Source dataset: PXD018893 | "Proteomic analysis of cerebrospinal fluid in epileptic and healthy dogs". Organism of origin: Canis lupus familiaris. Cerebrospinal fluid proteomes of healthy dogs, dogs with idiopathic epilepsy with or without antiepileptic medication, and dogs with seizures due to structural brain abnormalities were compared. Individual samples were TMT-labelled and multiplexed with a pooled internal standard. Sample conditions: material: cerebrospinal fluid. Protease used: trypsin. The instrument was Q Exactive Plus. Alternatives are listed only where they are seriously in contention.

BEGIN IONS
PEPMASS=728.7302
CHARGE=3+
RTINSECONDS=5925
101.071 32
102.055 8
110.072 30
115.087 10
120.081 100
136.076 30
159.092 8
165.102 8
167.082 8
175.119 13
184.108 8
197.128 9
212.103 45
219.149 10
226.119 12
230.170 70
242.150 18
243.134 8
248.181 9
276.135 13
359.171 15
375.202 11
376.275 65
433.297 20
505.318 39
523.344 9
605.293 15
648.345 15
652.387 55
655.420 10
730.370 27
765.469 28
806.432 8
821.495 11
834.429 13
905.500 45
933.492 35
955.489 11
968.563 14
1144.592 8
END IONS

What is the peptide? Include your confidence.
1. YVRPGGGFVPNFQLFEK(tmt) (0.99)

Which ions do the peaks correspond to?
- 376.275: y1 +K(tmt)
- 505.318: y2 +E
- 652.387: y3 +F
- 765.469: y4 +L
- 806.432: y12++
- 834.429: b8
- 933.492: b9 +V
- 1144.592: b11 +PN
- 905.500: a9
- 184.108: internal PN-CO
- 197.128: internal VP
- 212.103: internal PN
- 242.150: internal QL
- 276.135: internal FQ
- 359.171: internal PNF
- 101.071: imm. Q
- 102.055: imm. E
- 120.081: imm. F
- 136.076: imm. Y
- 230.170: intact tag

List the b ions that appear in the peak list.
b8, b9 and b11.

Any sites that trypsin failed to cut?
No site was missed.

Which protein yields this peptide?
Glutathione peroxidase (GPX3, A0A8C0RBQ1), residues 120 to 136.